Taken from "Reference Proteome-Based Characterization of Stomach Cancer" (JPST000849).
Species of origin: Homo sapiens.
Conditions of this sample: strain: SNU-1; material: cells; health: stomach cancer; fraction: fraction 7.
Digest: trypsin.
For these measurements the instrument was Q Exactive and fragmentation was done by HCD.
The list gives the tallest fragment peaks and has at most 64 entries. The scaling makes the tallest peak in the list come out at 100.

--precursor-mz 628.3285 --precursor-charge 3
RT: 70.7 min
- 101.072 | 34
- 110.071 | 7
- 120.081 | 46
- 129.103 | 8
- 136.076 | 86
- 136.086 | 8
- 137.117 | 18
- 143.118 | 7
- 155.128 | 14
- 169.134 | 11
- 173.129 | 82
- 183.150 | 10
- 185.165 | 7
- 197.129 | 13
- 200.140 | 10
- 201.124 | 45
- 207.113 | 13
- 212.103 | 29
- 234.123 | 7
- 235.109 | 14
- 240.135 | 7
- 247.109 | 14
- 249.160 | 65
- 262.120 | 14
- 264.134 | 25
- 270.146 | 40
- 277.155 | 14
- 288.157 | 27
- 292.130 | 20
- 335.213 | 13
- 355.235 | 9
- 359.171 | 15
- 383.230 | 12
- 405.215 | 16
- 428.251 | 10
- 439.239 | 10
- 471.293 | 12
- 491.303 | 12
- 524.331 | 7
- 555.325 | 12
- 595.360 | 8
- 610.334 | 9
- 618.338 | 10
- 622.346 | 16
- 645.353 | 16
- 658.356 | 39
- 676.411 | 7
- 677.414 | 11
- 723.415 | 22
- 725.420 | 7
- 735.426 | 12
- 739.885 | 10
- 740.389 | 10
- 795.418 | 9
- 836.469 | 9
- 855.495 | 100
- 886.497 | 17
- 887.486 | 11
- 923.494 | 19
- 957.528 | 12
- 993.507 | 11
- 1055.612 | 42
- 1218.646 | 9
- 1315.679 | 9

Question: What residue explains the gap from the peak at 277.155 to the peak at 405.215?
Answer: Gap: 128.060 | Match: glutamine (Q) | Residue mass: 128.059

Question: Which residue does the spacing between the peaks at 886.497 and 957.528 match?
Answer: Peak-to-peak difference 71.031; matches alanine (A), residue mass 71.037.

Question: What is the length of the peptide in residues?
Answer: 17 amino acid residues.

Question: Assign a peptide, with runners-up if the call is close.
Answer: {"LYQYPNFAGPHAALANK[+8.0142]": "very strong"}

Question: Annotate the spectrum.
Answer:
imm Q 101.072
imm H 110.071
imm F 120.081
imm Y 136.076
y1-H2O 137.117
y1 155.128
a2 249.160
b2 277.155
PNF internal 359.171
b3 405.215
y5 524.331
y6 595.360
y13^2 658.356
y14^2 739.885
y14^2 isotope 740.389
y9 886.497
y10 957.528
y12 1218.646
y13 1315.679

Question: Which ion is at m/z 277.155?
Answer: The peak at m/z 277.155 comes from b2, that is, the first 2 residues (LY), charge 1+.

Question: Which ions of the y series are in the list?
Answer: y1, y5, y6, y9, y10, y12, y13 and y14.